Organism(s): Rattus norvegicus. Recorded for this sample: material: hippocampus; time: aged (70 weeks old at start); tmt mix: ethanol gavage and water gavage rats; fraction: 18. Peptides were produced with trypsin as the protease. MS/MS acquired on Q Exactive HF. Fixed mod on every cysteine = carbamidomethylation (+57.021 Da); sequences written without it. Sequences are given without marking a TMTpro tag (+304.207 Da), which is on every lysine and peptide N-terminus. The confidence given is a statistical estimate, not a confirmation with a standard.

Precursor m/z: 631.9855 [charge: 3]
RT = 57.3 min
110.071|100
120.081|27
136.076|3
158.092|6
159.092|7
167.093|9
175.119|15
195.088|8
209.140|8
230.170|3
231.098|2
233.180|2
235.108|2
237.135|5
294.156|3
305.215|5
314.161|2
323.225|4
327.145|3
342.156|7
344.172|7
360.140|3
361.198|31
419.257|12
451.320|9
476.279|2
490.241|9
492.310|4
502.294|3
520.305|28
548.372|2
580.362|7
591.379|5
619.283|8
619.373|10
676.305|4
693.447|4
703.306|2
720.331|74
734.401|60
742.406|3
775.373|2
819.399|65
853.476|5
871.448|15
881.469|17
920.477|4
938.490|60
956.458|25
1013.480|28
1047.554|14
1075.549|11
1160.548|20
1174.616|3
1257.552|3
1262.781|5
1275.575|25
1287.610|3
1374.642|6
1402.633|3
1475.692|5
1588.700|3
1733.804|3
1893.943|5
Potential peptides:
1) NTVDFGHVTEEWR (99%)
Formula: C78[13C]7H125N21[15N]2O26
Explained intensity: 89%
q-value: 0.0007
Protein's organism: Rattus norvegicus
Residues the ladder does not order: none
Assignments: 175.119 is y1, 361.198 is y2, 490.241 is y3, 619.283 is y4, 720.331 is y5, 819.399 is y6, 956.458 is y7, 1013.480 is y8, 1160.548 is y9, 1275.575 is y10, 1374.642 is y11, 1475.692 is y12, 419.257 is b1, 520.305 is b2, 619.373 is b3, 734.401 is b4, 881.469 is b5, 938.490 is b6, 1075.549 is b7, 1174.616 is b8, 158.092 is y1-NH3, 344.172 is y2-NH3, 703.306 is y5-NH3, 502.294 is b2-H2O, 920.477 is b6-H2O, 492.310 is a2, 591.379 is a3, 853.476 is a5, 1047.554 is a7, 1893.943 is p, 167.093 is GH-CO internal, 195.088 is GH internal, 209.140 is HV-CO internal, 231.098 is TE internal, 237.135 is HV internal, 294.156 is GHV internal, 342.156 is FGH internal, 360.140 is TEE internal, 110.071 is imm H, 120.081 is imm F, 159.092 is imm W, 305.215 is intact tag